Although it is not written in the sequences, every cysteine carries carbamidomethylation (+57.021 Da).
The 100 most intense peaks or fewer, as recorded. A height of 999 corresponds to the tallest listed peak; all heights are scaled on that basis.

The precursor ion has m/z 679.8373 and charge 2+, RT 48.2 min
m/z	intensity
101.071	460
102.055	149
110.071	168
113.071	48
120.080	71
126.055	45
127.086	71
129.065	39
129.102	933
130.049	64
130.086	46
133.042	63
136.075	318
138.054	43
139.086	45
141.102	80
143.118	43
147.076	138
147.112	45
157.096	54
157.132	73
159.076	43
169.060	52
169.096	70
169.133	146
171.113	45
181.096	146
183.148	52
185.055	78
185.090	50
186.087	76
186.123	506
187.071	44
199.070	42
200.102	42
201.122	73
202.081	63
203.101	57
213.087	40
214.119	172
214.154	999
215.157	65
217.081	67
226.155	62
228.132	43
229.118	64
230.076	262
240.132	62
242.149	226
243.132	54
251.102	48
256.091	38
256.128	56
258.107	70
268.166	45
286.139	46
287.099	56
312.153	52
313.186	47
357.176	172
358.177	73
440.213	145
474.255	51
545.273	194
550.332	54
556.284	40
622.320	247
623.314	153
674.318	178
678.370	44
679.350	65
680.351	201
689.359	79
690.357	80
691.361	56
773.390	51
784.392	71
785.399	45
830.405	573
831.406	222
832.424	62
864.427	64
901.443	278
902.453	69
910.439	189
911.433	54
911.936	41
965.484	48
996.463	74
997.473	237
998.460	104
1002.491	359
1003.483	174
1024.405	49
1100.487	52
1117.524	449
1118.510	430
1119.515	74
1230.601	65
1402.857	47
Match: GALDTAGVENRAQG, probability 99%
Modified residues: none
Elemental formula: C54H91N19O22
Backbone bonds with an ion: 8 of 13
Species: Bacillus subtilis
Assignments:
  214.154 a3
  830.405 y8
  101.071 a2
  1117.524 y11
  1002.491 y10
  901.443 y9
  242.149 b3
  831.406 y8 isotope
  545.273 y5
  674.318 y6
  357.176 b4
  102.055 imm E
  440.213 b5-H2O
  186.087 y2-H2O
  358.177 b4 isotope
  258.107 y3-NH3
  902.453 y9 isotope
  215.157 a3 isotope
  1230.601 y12
  1100.487 y11-NH3
  773.390 y7
  286.139 GVE internal
  187.071 y2-NH3
  228.132 AGV internal
  129.065 b2

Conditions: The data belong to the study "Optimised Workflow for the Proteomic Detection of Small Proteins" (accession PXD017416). The sample analysed here came from Bacillus subtilis subsp. subtilis str. 168. Recorded for this sample: strain: 168 trp+; material: cells (intracellular proteins); extract: Lys-C digest; method: Q Exactive, HCD. How were the ions fragmented? By HCD.